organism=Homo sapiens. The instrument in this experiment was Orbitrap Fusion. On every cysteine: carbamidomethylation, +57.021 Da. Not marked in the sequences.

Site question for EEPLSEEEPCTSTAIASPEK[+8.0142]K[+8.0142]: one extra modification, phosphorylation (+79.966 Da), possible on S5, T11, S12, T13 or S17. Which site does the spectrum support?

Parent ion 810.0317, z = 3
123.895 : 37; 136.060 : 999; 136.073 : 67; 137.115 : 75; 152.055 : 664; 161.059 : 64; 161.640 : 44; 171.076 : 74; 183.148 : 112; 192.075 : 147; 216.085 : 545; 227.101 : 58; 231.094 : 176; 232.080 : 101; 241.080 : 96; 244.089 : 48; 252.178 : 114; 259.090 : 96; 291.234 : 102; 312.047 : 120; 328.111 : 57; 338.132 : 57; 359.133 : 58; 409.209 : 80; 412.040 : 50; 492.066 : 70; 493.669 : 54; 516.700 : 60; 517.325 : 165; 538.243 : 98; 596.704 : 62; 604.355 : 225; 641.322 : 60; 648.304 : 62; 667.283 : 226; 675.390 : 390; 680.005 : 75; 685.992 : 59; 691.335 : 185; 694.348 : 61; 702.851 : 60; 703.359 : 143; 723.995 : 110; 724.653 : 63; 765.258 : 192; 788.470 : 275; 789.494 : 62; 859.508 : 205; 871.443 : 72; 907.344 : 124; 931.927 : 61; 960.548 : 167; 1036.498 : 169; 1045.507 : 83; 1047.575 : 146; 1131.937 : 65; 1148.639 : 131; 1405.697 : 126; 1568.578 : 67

It sits on S5: EEPLS[+79.9663]EEEPCTSTAIASPEK[+8.0142]K[+8.0142]. The site that agrees with y_13 2+ at 703.359, b_6 at 765.258 and y_11 at 1148.639 is S5 and not T11. S5 accounts for y_13 2+ at 703.359, b_6 at 765.258 and y_10 at 1047.575, which S12 cannot do. Modification at S5 explains b_6 at 765.258, y_9 at 960.548 and y_10 at 1047.575; modification at T13 does not.

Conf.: 0.99
Fragment annotation: y_1-H2O at 137.115, a_2 at 231.094, b_2-H2O at 241.080, b_2 at 259.090, y_2 at 291.234, b_3-H2O at 338.132, PCT internal at 359.133, y_4 at 517.325, b_5-H3PO4 at 538.243, y_5 at 604.355, b_6-H3PO4 at 667.283, y_6 at 675.390, y_13-H2O 2+ at 694.348, y_13 2+ at 703.359, y_19 3+ at 723.995, b_6 at 765.258, y_7 at 788.470, y_8 at 859.508, y_9 at 960.548, y_19-H3PO4 2+ at 1036.498, y_10 at 1047.575, y_11 at 1148.639, y_13 at 1405.697